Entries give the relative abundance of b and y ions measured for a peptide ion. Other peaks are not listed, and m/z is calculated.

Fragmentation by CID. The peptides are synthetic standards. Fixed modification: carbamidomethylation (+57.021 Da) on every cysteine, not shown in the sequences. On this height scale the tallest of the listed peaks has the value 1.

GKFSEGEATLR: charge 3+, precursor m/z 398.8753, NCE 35
144.605 | 0.02 (y2++)
175.119 | 0.12 (y1)
186.124 | 0.29 (b2)
195.129 | 0.05 (y3++)
210.616 | 0.02 (b4++)
230.648 | 0.29 (y4++)
275.137 | 0.11 (b5++)
288.203 | 0.34 (y2)
295.169 | 0.06 (y5++)
303.648 | 0.09 (b6++)
323.680 | 0.28 (y6++)
333.192 | 0.05 (b3)
368.169 | 0.98 (b7++)
388.201 | 0.11 (y7++)
389.251 | 0.93 (y3)
403.688 | 0.03 (b8++)
420.224 | 0.06 (b4)
431.717 | 0.06 (y8++)
454.211 | 0.23 (b9++)
460.288 | 1.00 (y4)
505.251 | 0.67 (y9++)
510.753 | 0.07 (b10++)
549.267 | 0.32 (b5)
569.299 | 0.02 (y10++)
589.330 | 0.14 (y5)
606.288 | 0.09 (b6)
646.352 | 0.04 (y6)
735.331 | 0.19 (b7)
775.394 | 0.01 (y7)
806.368 | 0.02 (b8)

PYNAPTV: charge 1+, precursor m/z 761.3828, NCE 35
261.123 | 0.11 (b2)
316.187 | 0.21 (y3)
375.166 | 0.42 (b3)
387.224 | 0.09 (y4)
446.203 | 1.00 (b4)
501.267 | 0.05 (y5)
543.256 | 0.14 (b5)
644.304 | 0.26 (b6)
664.330 | 0.03 (y6)

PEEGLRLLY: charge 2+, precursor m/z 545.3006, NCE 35
182.081 | 0.10 (y1)
227.103 | 0.41 (b2)
295.165 | 0.06 (y2)
341.680 | 0.15 (b6++)
356.145 | 0.20 (b3)
398.222 | 0.39 (b7++)
408.249 | 0.01 (y3)
413.167 | 0.03 (b4)
432.253 | 0.02 (y7++)
454.764 | 1.00 (b8++)
526.251 | 0.05 (b5)
564.350 | 0.17 (y4)
677.434 | 0.07 (y5)
682.352 | 0.23 (b6)
734.456 | 0.44 (y6)
795.436 | 0.24 (b7)
863.499 | 0.91 (y7)
908.520 | 0.26 (b8)
992.541 | 0.20 (y8)

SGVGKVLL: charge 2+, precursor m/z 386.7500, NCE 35
132.102 | 0.15 (y1)
145.061 | 0.07 (b2)
244.129 | 0.30 (b3)
245.186 | 0.10 (y2)
301.151 | 0.02 (b4)
314.723 | 0.39 (y6++)
321.203 | 0.08 (b7++)
343.234 | 0.02 (y7++)
344.254 | 0.03 (y3)
429.246 | 0.04 (b5)
472.349 | 0.03 (y4)
528.314 | 0.10 (b6)
529.371 | 1.00 (y5)
628.439 | 0.21 (y6)
641.398 | 0.53 (b7)
685.461 | 0.03 (y7)

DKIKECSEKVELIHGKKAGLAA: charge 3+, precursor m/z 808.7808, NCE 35
244.129 | 0.05 (b2)
331.198 | 0.02 (y4)
357.213 | 0.15 (b3)
358.227 | 0.02 (y8++)
402.235 | 0.02 (y5)
426.756 | 0.22 (y9++)
483.298 | 0.05 (y10++)
485.308 | 0.08 (b4)
495.732 | 0.03 (b8++)
530.330 | 0.09 (y6)
539.840 | 0.14 (y11++)
559.779 | 0.06 (b9++)
604.362 | 0.11 (y12++)
609.313 | 0.11 (b10++)
614.351 | 0.11 (b5)
653.896 | 0.08 (y13++)
658.425 | 0.09 (y7)
673.835 | 0.18 (b11++)
715.446 | 0.55 (y8)
717.943 | 0.20 (y14++)
730.377 | 0.32 (b12++)
774.381 | 0.17 (b6)
782.464 | 0.09 (y15++)
786.919 | 0.54 (b13++)
825.981 | 0.08 (y16++)
852.505 | 0.60 (y9)
855.448 | 0.55 (b14++)
861.413 | 0.06 (b7)
883.959 | 0.14 (b15++)
905.996 | 0.46 (y17++)
948.006 | 0.17 (b16++)
965.589 | 0.15 (y10)
970.517 | 0.69 (y18++)
990.456 | 0.25 (b8)
1012.054 | 0.11 (b17++)
1034.565 | 1.00 (y19++)
1047.572 | 0.09 (b18++)
1076.083 | 0.05 (b19++)
1078.673 | 0.09 (y11)
1091.107 | 0.37 (y20++)
1118.551 | 0.09 (b9)
1132.625 | 0.09 (b20++)
1207.716 | 0.06 (y12)
1217.620 | 0.11 (b10)
1306.784 | 0.03 (y13)
1346.662 | 0.05 (b11)
1459.746 | 0.02 (b12)
1572.830 | 0.06 (b13)

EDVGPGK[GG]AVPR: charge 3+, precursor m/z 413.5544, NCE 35
175.119 | 0.03 (y1)
186.124 | 0.02 (y3++)
221.642 | 0.05 (y4++)
245.077 | 0.02 (b2)
272.172 | 0.83 (y2)
342.711 | 0.20 (y5++)
344.145 | 0.02 (b3)
371.240 | 0.50 (y3)
399.193 | 0.04 (b7++)
401.167 | 0.14 (b4)
419.748 | 0.32 (y7++)
434.712 | 0.01 (b8++)
442.277 | 0.83 (y4)
448.259 | 1.00 (y8++)
484.246 | 0.02 (b9++)
498.219 | 0.12 (b5)
555.241 | 0.10 (b6)

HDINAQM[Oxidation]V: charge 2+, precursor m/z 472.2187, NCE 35
265.122 | 0.14 (y2)
340.162 | 0.03 (b6++)
366.177 | 0.01 (b3)
393.180 | 0.04 (y3)
413.679 | 1.00 (b7++)
464.217 | 0.13 (y4)
480.220 | 0.03 (b4)
551.257 | 0.05 (b5)
679.316 | 0.24 (b6)
826.351 | 0.07 (b7)